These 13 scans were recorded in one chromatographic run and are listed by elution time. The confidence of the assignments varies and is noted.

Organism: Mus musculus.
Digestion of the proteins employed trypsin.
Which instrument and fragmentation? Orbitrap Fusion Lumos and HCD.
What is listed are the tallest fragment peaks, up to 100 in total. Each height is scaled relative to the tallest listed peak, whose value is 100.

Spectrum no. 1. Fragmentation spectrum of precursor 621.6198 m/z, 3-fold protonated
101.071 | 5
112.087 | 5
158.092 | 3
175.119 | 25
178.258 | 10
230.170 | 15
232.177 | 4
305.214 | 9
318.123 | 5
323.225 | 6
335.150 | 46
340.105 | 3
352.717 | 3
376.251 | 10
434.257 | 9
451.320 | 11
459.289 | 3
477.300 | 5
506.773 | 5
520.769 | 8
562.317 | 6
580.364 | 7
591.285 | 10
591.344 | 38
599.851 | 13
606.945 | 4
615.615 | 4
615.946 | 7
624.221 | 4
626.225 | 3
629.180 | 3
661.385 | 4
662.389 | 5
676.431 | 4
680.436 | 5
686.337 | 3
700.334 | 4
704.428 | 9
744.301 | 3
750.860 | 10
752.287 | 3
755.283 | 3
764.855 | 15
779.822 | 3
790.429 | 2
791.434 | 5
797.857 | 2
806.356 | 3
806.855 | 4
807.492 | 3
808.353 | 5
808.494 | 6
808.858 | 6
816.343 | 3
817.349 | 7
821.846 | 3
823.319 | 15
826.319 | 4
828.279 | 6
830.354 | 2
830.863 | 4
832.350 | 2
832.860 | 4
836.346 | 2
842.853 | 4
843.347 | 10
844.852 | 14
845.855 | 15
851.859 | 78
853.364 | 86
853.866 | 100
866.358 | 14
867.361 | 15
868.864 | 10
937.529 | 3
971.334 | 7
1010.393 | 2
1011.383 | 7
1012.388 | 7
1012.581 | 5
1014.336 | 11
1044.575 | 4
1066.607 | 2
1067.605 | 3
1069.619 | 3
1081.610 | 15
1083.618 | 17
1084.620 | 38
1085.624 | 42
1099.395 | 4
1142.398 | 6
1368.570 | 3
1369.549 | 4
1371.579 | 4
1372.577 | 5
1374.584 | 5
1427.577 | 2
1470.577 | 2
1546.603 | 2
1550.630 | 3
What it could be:
  [TMTpro]-ATNLQGEAQC[Carbamidomethyl]EC[Carbamidomethyl]R, carrying a sodium ion in place of a proton (+21.982 Da) at an undetermined site, 0.90
Source protein: Myosin-binding protein C, cardiac-type (Mybpc3, O70468)
Assigned peaks: 175.119 y1, 335.150 y2, 624.221 y4, 752.287 y5, 823.319 y6, 744.301 y12 2+, 376.251 b1, 477.300 b2, 591.344 b3, 704.428 b4, 158.092 y1-NH3, 318.123 y2-NH3, 1014.336 y8-NH3, 1142.398 y9-NH3, 1470.577 y12-NH3, 459.289 b2-H2O, 676.431 a4, 615.615 prec-H2O 3+, 615.946 prec-NH3 3+, 101.071 imm. Q, 112.087 imm. R-NH3, 305.214 intact tag

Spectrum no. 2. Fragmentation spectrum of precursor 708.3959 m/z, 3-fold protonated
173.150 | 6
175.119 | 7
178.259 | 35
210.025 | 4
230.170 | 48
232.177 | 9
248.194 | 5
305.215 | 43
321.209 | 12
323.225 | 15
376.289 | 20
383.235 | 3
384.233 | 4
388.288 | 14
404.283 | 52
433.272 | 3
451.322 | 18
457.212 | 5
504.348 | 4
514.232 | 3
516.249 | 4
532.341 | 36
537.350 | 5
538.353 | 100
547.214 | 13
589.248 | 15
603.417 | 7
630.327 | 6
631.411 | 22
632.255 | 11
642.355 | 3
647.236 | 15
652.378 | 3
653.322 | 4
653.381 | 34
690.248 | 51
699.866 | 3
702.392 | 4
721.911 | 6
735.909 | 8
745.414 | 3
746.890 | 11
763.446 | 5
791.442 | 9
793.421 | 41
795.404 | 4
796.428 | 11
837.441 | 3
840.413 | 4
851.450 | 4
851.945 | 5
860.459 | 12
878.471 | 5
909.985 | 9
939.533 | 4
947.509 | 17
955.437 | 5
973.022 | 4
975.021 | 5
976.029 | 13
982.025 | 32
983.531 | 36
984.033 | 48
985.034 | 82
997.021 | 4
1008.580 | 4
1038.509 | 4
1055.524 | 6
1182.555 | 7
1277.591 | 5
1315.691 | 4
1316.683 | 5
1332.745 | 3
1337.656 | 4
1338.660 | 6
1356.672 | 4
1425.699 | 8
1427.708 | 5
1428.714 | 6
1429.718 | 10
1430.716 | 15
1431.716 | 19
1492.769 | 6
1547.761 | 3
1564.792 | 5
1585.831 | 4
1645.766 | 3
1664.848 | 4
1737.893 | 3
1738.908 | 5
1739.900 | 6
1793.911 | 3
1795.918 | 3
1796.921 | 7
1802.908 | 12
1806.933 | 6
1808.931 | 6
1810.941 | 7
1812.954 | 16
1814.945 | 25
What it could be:
  [TMTpro]-VQVC[Carbamidomethyl]SC[Carbamidomethyl]K[TMTpro]N[Deamidated]SK[TMTpro], 0.99
Intensity explained: 37%
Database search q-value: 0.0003
Source protein: Cadherin-13 (Cdh13, Q9WTR5)
Assigned peaks: 451.322 y1, 538.353 y2, 653.381 y3, 1332.745 y6, 1492.769 y7, 746.890 y7 2+, 796.428 y8 2+, 860.459 y9 2+, 404.283 b1, 532.341 b2, 631.411 b3, 791.442 b4, 878.471 b5, 1038.509 b6, 735.909 b7 2+, 1585.831 b8, 793.421 b8 2+, 851.450 y9-H2O 2+, 851.945 y9-NH3 2+, 376.289 a1, 504.348 a2, 603.417 a3, 763.446 a4, 702.392 prec-H2O 3+, 795.404 internal-SC[Carbamidomethyl]K[TMTpro]N[Deamidated], 305.215 intact tag

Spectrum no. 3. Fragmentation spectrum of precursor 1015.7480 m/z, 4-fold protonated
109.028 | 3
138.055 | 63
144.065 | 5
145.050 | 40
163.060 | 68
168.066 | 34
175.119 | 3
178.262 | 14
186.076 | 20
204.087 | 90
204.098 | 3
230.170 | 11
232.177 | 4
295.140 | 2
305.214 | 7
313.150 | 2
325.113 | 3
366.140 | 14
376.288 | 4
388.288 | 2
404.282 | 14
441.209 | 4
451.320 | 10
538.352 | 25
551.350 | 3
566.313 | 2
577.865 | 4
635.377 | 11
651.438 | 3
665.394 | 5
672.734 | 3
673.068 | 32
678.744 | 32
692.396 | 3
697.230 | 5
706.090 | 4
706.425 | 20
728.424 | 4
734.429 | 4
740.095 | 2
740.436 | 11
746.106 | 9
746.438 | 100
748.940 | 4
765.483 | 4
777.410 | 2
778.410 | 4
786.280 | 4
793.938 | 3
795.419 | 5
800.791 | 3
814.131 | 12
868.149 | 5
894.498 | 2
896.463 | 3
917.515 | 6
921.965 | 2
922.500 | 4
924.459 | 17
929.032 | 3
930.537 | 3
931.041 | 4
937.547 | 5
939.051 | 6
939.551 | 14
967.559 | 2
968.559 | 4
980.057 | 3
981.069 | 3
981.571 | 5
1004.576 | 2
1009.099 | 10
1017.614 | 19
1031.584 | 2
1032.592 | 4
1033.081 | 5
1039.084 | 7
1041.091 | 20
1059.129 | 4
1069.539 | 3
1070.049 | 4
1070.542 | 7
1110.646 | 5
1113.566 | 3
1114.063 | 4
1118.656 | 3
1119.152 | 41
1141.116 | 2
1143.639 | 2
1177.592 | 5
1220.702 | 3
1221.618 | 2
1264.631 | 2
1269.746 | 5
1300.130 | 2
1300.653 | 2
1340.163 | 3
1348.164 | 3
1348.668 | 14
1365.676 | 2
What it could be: unidentified

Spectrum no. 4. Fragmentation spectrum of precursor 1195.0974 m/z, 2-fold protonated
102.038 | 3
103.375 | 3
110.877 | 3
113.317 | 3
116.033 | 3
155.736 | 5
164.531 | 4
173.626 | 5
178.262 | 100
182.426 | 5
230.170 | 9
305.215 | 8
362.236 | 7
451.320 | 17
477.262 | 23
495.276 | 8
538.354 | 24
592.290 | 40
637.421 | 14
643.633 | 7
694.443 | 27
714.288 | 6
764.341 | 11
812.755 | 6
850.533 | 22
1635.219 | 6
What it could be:
  [TMTpro]-GDN[Deamidated]GDTAC[Carbamidomethyl]SNEIGVGVSK[TMTpro], 0.90
Intensity explained: 52%
Source protein: Fibrillin-1 (Fbn1, Q61554)
Assigned peaks: 451.320 y1, 538.354 y2, 637.421 y3, 694.443 y4, 850.533 y6, 362.236 b1, 477.262 b2, 592.290 b3, 764.341 b5, 305.215 intact tag

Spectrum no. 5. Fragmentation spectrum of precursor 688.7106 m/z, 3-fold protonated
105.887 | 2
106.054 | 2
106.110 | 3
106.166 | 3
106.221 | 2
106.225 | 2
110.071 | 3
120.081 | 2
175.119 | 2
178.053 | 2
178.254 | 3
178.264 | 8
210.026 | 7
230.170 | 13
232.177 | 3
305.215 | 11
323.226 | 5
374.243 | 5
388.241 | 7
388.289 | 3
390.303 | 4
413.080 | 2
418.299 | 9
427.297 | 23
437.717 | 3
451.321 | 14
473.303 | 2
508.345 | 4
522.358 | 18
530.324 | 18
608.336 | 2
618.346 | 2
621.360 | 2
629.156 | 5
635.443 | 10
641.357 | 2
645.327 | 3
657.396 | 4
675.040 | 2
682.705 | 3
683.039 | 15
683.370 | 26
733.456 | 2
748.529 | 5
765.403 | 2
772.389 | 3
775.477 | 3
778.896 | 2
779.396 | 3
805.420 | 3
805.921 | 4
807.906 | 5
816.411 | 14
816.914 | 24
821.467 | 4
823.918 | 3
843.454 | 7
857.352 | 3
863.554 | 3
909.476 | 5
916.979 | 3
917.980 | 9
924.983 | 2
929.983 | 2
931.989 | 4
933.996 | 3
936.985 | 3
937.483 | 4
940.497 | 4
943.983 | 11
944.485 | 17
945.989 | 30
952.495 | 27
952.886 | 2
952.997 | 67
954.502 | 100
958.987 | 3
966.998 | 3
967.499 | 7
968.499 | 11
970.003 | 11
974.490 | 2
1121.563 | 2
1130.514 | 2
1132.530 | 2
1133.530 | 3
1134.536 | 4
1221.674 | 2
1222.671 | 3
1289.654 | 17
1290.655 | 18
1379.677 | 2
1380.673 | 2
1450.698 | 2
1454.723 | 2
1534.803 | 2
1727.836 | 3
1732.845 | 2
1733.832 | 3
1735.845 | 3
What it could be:
  [TMTpro]-ISNRPAFMPSEGK[TMTpro] plus a sodium ion in place of a proton (+21.982 Da), site not determined, 0.40
  another sequence or form, 0.60
Assigned peaks: 451.321 y1, 508.345 y2, 843.454 y5, 974.490 y6, 1121.563 y7, 1289.654 y9, 645.327 y9 2+, 823.918 y12 2+, 418.299 b1, 775.477 b4, 388.241 b4 2+, 1221.674 b8, 778.896 b11 2+, 641.357 y3-H2O, 390.303 a1, 682.705 prec-H2O 3+, 683.039 prec-NH3 3+, 120.081 imm. F, 305.215 intact tag, 683.370 prec-NH3 3+ isotope, 779.396 b11 2+ isotope, 1290.655 y9 isotope

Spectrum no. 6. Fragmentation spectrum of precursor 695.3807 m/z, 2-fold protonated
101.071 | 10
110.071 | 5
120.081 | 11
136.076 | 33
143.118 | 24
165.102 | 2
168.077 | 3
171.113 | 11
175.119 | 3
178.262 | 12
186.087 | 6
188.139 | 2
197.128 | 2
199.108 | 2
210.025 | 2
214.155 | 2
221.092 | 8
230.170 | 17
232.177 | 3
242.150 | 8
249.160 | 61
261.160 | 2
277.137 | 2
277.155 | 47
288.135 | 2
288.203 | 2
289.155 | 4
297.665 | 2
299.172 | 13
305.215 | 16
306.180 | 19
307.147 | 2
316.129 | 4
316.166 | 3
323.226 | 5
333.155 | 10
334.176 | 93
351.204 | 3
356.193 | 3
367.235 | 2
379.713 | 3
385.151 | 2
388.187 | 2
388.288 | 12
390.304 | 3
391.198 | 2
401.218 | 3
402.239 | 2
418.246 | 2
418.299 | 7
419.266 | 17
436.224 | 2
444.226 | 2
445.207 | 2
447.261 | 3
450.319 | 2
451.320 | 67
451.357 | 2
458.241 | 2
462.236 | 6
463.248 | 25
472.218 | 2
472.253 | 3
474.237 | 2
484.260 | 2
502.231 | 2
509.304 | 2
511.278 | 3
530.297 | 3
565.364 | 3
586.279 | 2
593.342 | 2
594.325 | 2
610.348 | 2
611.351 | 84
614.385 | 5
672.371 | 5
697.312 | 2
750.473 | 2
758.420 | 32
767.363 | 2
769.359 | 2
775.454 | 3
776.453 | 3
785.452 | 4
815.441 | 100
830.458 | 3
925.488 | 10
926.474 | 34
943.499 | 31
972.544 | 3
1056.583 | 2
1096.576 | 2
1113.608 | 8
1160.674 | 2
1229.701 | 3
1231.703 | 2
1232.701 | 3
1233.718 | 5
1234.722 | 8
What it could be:
  LYGIQGFC[Carbamidomethyl]K[TMTpro], 0.99
Intensity explained: 76%
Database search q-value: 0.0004
Source protein: GrpE protein homolog 1, mitochondrial (Grpel1, Q99LP6)
Assigned peaks: 451.320 y1, 611.351 y2, 758.420 y3, 815.441 y4, 943.499 y5, 472.253 y5 2+, 1056.583 y6, 1113.608 y7, 277.155 b2, 334.176 b3, 447.261 b4, 593.342 y2-H2O, 594.325 y2-NH3, 926.474 y5-NH3, 1096.576 y7-NH3, 316.166 b3-H2O, 249.160 a2, 306.180 a3, 419.266 a4, 143.118 internal-GI-CO, 171.113 internal-GI, 186.087 internal-QG, 214.155 internal-IQ-CO, 221.092 internal-YG, 242.150 internal-IQ, 299.172 internal-GIQ, 333.155 internal-QGF, 356.193 internal-GIQG, 462.236 internal-YGIQ, 101.071 imm. Q, 120.081 imm. F, 136.076 imm. Y, 305.215 intact tag

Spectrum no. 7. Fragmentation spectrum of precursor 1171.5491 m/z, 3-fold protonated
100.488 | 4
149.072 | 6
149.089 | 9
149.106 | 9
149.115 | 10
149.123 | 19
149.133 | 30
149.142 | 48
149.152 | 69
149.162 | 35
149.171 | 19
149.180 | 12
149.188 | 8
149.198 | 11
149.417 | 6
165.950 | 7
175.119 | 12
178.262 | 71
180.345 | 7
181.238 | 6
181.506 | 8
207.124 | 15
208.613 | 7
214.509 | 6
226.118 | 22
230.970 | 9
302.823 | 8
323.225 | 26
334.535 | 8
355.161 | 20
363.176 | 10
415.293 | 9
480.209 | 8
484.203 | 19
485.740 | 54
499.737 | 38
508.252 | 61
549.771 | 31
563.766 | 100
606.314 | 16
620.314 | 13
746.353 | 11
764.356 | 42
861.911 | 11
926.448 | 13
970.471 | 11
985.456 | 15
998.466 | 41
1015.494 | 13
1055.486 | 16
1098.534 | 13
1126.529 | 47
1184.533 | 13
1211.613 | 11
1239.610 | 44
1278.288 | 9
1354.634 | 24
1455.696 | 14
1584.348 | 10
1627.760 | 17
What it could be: no confident match

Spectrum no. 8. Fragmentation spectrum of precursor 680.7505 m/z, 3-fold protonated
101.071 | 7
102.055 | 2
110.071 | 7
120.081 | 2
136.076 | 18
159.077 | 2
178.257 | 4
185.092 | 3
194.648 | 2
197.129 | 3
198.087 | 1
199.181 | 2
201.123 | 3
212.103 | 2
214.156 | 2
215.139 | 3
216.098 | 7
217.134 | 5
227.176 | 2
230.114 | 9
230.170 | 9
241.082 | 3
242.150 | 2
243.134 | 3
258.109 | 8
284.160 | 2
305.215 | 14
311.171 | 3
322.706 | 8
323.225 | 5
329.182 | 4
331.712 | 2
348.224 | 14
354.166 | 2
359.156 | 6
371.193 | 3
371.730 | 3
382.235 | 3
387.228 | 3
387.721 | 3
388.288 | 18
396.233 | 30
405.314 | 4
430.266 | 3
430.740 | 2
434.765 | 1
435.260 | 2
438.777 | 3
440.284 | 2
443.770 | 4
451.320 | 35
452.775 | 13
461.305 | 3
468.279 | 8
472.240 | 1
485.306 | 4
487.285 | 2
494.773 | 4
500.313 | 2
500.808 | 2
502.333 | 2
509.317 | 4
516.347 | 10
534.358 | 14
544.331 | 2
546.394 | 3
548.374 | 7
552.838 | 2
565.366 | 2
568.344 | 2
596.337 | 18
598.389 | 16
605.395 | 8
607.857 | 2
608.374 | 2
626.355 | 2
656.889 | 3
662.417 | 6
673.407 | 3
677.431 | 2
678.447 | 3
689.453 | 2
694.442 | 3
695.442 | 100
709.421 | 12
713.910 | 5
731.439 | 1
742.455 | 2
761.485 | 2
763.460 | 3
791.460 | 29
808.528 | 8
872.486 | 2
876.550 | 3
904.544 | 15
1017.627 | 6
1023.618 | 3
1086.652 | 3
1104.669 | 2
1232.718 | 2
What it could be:
  K[TMTpro]TQEILSQLPFK[TMTpro], 0.98
Intensity explained: 68%
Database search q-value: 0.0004
Source protein: Glutaredoxin-1 (Glrx, Q9QUH0)
Assigned peaks: 451.320 y1, 598.389 y2, 695.442 y3, 348.224 y3 2+, 808.528 y4, 1023.618 y6, 534.358 b2, 662.417 b3, 331.712 b3 2+, 791.460 b4, 396.233 b4 2+, 904.544 b5, 452.775 b5 2+, 1017.627 b6, 509.317 b6 2+, 1104.669 b7, 552.838 b7 2+, 1232.718 b8, 673.407 b9 2+, 677.431 y3-H2O, 516.347 b2-H2O, 322.706 b3-H2O 2+, 387.228 b4-H2O 2+, 387.721 b4-NH3 2+, 443.770 b5-H2O 2+, 500.313 b6-H2O 2+, 500.808 b6-NH3 2+, 1086.652 b7-H2O, 607.857 b8-H2O 2+, 405.314 a1, 763.460 a4, 876.550 a5, 198.087 internal-SQ-H2O, 199.181 internal-IL-CO, 201.123 internal-LS, 212.103 internal-TQ-H2O, 214.156 internal-QL-CO, 215.139 internal-EI-CO, 216.098 internal-SQ, 227.176 internal-IL, 230.114 internal-TQ, 242.150 internal-QL, 243.134 internal-EI, 258.109 internal-QE, 311.171 internal-LSQ-H2O, 329.182 internal-LSQ, 359.156 internal-TQE, 371.193 internal-QEI, 472.240 internal-TQEI, 101.071 imm. Q, 102.055 imm. E, 120.081 imm. F, 305.215 intact tag

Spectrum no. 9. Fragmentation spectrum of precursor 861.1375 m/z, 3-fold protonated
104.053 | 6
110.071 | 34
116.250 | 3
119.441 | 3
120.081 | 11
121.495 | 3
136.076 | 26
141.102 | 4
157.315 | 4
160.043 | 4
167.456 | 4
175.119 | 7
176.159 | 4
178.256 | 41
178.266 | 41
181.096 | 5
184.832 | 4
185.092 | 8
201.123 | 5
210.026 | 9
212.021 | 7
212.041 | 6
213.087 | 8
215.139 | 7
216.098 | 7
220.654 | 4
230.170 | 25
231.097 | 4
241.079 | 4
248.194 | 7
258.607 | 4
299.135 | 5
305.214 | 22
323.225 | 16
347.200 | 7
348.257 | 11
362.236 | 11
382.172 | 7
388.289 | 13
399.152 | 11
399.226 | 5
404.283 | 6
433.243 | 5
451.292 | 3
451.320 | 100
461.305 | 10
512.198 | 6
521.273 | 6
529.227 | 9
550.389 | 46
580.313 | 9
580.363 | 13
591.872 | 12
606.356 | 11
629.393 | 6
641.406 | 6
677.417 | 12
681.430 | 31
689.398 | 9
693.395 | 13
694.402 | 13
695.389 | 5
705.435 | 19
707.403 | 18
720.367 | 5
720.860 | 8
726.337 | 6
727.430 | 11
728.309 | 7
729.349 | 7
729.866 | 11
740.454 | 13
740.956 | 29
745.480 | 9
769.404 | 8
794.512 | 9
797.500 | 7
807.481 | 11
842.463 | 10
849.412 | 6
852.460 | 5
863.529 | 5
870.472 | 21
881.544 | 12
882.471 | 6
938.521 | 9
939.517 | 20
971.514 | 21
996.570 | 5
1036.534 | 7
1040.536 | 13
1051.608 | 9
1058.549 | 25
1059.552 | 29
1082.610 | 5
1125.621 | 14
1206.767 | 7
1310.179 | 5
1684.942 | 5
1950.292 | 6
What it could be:
  [TMTpro]-GPFTYTSPSNTELSLMVK[TMTpro] with an M+1 precursor, 0.95
Intensity explained: 38%
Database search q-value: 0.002
Source protein: Adhesion G protein-coupled receptor E5 (Adgre5, Q9Z0M6)
Assigned peaks: 451.320 y1, 550.389 y2, 681.430 y3, 794.512 y4, 881.544 y5, 362.236 b1, 606.356 b3, 707.403 b4, 870.472 b5, 971.514 b6, 1058.549 b7, 863.529 y5-H2O, 689.398 b4-H2O, 852.460 b5-H2O, 1040.536 b7-H2O, 299.135 internal-PSN, 529.227 internal-PSNTE, 104.053 imm. M, 120.081 imm. F, 136.076 imm. Y, 305.214 intact tag, 1059.552 b7 isotope

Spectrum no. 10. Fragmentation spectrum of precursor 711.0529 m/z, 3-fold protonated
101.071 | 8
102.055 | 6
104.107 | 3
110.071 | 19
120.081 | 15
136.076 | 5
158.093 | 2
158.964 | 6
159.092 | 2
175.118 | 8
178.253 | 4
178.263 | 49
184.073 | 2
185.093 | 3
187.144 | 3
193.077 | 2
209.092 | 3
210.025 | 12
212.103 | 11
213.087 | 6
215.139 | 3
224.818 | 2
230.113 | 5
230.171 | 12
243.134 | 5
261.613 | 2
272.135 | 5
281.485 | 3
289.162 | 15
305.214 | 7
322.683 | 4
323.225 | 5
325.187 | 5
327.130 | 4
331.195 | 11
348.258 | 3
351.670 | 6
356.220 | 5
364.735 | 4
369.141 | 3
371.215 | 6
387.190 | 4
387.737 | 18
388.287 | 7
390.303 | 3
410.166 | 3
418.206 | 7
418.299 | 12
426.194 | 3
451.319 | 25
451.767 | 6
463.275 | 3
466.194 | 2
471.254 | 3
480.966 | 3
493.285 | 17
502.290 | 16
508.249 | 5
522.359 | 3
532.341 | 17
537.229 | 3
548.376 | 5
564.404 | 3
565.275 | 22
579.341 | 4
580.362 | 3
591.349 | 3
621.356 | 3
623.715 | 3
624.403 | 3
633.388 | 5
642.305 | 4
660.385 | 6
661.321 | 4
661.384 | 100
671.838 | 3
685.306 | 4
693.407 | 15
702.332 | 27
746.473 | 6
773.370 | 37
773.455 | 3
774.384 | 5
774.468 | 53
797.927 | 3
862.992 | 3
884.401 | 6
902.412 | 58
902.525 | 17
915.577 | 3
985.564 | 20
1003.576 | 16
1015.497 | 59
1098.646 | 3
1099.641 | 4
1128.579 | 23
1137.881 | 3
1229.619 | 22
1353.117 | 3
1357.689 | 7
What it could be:
  [TMTpro]-LNELQTLIEAHFENR, 0.99
Intensity explained: 65%
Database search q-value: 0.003
Source protein: Troponin T, cardiac muscle (Tnnt2, P50752)
Assigned peaks: 175.118 y1, 289.162 y2, 418.206 y3, 565.275 y4, 702.332 y5, 351.670 y5 2+, 773.370 y6, 387.190 y6 2+, 902.412 y7, 1015.497 y8, 508.249 y8 2+, 1128.579 y9, 1229.619 y10, 1357.689 y11, 418.299 b1, 532.341 b2, 661.384 b3, 774.468 b4, 902.525 b5, 1003.576 b6, 158.093 y1-NH3, 272.135 y2-NH3, 685.306 y5-NH3, 884.401 y7-H2O, 985.564 b6-H2O, 1098.646 b7-H2O, 1099.641 b7-NH3, 390.303 a1, 633.388 a3, 746.473 a4, 187.144 internal-TL-CO, 212.103 internal-QT-H2O, 215.139 internal-TL, 230.113 internal-QT, 243.134 internal-EL, 356.220 internal-LIE, 101.071 imm. Q, 102.055 imm. E, 110.071 imm. H, 120.081 imm. F, 305.214 intact tag

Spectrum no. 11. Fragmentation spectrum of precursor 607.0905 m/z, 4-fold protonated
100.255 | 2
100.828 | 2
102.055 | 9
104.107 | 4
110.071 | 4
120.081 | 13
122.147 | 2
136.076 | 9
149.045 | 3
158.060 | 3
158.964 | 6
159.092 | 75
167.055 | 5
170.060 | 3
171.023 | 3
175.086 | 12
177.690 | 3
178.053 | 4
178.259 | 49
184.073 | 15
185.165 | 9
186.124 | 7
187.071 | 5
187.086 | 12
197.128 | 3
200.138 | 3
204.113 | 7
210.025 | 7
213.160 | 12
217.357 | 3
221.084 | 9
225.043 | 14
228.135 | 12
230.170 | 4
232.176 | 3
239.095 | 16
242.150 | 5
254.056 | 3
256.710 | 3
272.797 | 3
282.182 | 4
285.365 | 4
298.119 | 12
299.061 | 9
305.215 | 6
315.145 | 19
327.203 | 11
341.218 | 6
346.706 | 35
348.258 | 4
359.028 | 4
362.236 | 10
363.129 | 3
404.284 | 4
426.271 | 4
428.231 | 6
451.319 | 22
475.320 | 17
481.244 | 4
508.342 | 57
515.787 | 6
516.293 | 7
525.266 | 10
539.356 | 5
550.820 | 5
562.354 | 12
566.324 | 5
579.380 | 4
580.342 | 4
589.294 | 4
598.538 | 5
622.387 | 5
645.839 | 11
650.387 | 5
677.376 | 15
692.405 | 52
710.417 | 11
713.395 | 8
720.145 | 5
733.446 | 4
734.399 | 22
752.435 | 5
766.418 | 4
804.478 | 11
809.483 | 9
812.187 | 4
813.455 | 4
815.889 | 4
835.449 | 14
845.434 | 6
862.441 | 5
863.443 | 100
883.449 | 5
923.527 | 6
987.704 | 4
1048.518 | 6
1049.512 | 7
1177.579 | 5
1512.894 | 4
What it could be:
  [TMTpro]-GLSDGEWQLVLNVW[Oxidation]GK[TMTpro], 0.90
Intensity explained: 47%
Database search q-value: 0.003
Source protein: Myoglobin (Mb, P04247)
Assigned peaks: 451.319 y1, 508.342 y2, 710.417 y3, 809.483 y4, 923.527 y5, 362.236 b1, 475.320 b2, 562.354 b3, 677.376 b4, 734.399 b5, 863.443 b6, 1049.512 b7, 1177.579 b8, 692.405 y3-H2O, 845.434 b6-H2O, 835.449 a6, 327.203 internal-VLN, 341.218 internal-QLV, 426.271 internal-VLNV, 428.231 internal-WQL, 102.055 imm. E, 159.092 imm. W, 305.215 intact tag

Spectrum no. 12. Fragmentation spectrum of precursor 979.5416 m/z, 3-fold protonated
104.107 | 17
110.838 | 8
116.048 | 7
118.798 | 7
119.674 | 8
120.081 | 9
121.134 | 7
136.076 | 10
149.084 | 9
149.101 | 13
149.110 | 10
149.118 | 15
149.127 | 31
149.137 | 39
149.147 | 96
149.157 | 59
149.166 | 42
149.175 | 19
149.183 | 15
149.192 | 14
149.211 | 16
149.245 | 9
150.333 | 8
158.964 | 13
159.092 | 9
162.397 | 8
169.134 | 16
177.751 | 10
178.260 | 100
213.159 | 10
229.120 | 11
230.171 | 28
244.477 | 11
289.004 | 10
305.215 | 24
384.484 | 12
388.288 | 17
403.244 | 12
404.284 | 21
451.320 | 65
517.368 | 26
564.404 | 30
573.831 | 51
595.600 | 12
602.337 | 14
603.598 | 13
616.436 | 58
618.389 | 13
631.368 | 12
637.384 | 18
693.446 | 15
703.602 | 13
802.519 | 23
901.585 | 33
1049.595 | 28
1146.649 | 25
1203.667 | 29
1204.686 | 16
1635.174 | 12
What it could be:
  [TMTpro]-VLVWVTDGGSSDP[Oxidation]VGPPMQELK[TMTpro] with an M+1 precursor, 0.85
  another sequence or form, 0.15
Intensity explained: 35%
Source protein: von Willebrand factor A domain-containing protein 1 (Vwa1, Q8R2Z5)
Assigned peaks: 451.320 y1, 564.404 y2, 693.446 y3, 1049.595 y6, 1146.649 y7, 573.831 y7 2+, 1203.667 y8, 602.337 y8 2+, 404.284 b1, 517.368 b2, 616.436 b3, 802.519 b4, 901.585 b5, 159.092 imm. W, 305.215 intact tag

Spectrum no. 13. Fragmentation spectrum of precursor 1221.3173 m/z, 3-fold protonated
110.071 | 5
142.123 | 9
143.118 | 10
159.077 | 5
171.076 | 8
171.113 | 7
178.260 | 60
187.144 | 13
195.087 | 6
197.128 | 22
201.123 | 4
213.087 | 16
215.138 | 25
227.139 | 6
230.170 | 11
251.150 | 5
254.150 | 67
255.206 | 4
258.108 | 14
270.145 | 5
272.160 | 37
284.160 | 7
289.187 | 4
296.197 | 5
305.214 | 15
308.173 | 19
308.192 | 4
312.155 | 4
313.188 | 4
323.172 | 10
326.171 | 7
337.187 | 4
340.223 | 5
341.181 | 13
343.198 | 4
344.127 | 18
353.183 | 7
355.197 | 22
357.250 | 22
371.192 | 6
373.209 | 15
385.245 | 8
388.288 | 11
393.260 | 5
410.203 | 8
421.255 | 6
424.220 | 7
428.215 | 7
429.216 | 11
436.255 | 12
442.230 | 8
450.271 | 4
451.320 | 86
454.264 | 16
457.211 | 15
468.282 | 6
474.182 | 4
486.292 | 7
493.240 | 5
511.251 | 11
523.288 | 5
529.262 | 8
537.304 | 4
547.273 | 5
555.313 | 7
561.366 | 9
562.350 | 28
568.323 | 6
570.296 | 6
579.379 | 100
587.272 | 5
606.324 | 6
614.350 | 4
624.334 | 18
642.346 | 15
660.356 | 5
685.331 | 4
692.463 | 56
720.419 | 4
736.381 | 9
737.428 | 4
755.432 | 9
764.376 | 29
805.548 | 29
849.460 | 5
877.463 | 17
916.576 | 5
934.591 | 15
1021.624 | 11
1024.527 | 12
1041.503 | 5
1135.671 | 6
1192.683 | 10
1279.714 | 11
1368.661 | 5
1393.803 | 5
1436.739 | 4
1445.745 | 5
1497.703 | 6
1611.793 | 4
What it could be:
  LTGLTSSIPDMILGHLFSQEELSGNSELIQK[TMTpro], 0.90
Intensity explained: 62%
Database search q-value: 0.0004
Source protein: Protein NDRG2 (Ndrg2, Q9QYG0)
Assigned peaks: 451.320 y1, 579.379 y2, 692.463 y3, 805.548 y4, 934.591 y5, 1021.624 y6, 1135.671 y7, 1192.683 y8, 1279.714 y9, 215.138 b2, 272.160 b3, 385.245 b4, 486.292 b5, 660.356 b7, 561.366 y2-H2O, 562.350 y2-NH3, 916.576 y5-H2O, 1436.739 y23-NH3 2+, 197.128 b2-H2O, 254.150 b3-H2O, 468.282 b5-H2O, 555.313 b6-H2O, 642.346 b7-H2O, 755.432 b8-H2O, 187.144 a2, 357.250 a4, 143.118 internal-GL-CO, 159.077 internal-TG, 171.113 internal-GL, 195.087 internal-GH, 201.123 internal-SI, 213.087 internal-PD, 251.150 internal-HL, 258.108 internal-QE, 308.173 internal-LGH, 326.171 internal-IPD, 344.127 internal-PDM, 373.209 internal-TGLT, 421.255 internal-ILGH, 457.211 internal-IPDM, 474.182 internal-SQEE, 570.296 internal-PDMIL, 110.071 imm. H, 305.214 intact tag